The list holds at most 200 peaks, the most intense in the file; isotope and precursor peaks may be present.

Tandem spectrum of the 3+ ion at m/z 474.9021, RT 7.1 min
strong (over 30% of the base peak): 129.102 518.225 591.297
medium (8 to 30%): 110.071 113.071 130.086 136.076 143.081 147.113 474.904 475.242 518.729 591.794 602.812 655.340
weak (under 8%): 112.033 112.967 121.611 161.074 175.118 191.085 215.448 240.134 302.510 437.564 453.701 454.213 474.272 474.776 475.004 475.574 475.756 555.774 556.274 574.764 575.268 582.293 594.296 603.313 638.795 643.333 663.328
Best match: SMHRHEQELQK - very high
Elemental formula: C58H95N21O19S
Theoretical neutral mass: 1421.6834 Da
Error: +0.8 ppm
Share of listed intensity explained: 58%
Order not fixed by the main ion series: S1-M2, H3-Q7
Annotated peaks: y1 = 147.113, y9++ = 602.812, b7++ = 453.701, b8++ = 518.225, b9++ = 574.764, b10++ = 638.795, y1-H2O = 129.102, y1-NH3 = 130.086, y9-NH3++ = 594.296, a2 = 191.085, prec+++ = 474.904, H immonium = 110.071, prec+++ isotope = 475.242, prec+++ 2nd isotope = 475.574, b8++ isotope = 518.729, b9++ isotope = 575.268, y9++ isotope = 603.313

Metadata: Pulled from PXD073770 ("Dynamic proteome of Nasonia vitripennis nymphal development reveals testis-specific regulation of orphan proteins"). In terms of species, the sample is from Nasonia vitripennis. For digestion, trypsin was used. Note that the instrument was Q Exactive HF.